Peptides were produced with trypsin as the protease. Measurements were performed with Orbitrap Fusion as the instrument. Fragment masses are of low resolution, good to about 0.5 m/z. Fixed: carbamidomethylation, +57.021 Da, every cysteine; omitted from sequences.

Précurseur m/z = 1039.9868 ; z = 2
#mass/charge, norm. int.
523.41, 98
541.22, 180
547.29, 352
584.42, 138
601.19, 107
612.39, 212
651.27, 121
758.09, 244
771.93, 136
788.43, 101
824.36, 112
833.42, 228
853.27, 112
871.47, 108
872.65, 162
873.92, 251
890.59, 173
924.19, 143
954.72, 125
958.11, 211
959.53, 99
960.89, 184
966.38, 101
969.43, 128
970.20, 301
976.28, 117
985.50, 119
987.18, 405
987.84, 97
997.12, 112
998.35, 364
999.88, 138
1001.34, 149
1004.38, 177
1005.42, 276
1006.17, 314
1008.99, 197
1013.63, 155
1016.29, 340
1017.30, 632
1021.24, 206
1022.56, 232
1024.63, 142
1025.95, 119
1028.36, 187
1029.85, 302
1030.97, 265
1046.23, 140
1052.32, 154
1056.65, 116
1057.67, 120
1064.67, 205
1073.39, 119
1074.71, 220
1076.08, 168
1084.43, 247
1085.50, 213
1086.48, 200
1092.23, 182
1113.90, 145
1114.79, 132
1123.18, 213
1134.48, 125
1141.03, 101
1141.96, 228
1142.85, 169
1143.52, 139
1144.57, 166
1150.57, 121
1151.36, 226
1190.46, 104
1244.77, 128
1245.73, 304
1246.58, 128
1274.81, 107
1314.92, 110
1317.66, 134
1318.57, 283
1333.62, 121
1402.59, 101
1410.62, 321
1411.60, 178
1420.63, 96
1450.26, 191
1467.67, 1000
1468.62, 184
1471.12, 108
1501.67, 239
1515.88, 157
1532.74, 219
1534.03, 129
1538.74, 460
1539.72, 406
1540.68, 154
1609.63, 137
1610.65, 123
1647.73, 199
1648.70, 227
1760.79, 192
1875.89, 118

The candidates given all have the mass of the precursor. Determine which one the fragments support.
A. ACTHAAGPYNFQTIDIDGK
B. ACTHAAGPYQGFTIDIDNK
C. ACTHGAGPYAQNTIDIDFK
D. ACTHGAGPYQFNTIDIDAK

A

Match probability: 0.99
Fragment annotation: 1467.67: y13 | 1538.74: y14 | 1539.72: y14 iso1 | 547.29: y5 | 1410.62: y12 | 1318.57: b12 | 873.92: y16^2 | 1648.70: b15 iso1 | 1532.74: b14 | 612.39: b6 | 1647.73: b15 | 1760.79: b16 | 1468.62: y13 iso1 | 541.22: b5 | 1411.60: y12 iso1 | 1609.63: y15 | 1610.65: y15 iso1 | 1150.57: y10 | 651.27: b7-H2O | 1875.89: b17 | 871.47: y8-H2O | 1190.46: b11 | 1402.59: b13-NH3